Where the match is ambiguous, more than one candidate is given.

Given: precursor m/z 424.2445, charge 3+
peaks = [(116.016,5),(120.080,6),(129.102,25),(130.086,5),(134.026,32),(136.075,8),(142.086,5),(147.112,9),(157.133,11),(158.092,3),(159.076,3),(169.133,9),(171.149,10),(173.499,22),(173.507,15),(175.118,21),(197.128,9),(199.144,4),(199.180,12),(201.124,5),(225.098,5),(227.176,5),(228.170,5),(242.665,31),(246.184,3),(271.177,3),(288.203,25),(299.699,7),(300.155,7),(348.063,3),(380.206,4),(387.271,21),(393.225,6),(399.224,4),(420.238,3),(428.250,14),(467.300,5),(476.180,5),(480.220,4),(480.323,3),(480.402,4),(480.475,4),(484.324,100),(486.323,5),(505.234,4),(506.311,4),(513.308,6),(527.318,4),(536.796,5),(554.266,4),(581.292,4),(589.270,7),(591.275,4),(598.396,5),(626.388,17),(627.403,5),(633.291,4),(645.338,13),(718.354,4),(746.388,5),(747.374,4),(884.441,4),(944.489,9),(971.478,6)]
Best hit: VVKGELC(cm)PVLR 0.99
Formula: C56H99N15O16S
Monoisotopic mass: 1269.7115 Da
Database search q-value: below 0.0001
Protein match: BPI fold containing family B member 1 (BPIFB1, A0A4X1T1S8)
Stretches of unproven order: G4-E5
Peak annotations: 158.092 is y1-NH3, 169.133 is int PV-CO, 171.149 is a2, 175.118 is y1, 197.128 is int PV, 199.144 is b2, 228.170 is int VK, 242.665 is y4^2, 271.177 is y2-NH3, 288.203 is y2, 300.155 is int GEL, 387.271 is y3, 428.250 is int KGEL, 467.300 is y4-NH3, 484.324 is y4, 513.308 is b5, 536.796 is y9^2, 626.388 is b6, 645.338 is y5, 944.489 is y8

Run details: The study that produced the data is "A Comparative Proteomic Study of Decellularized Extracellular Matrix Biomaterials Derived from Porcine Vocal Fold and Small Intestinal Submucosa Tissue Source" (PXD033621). The sample was obtained from Sus scrofa. Sample conditions: material: vocal fold; treatment: native (not decellularized). Proteolysis: trypsin. MS/MS acquired on Orbitrap Fusion.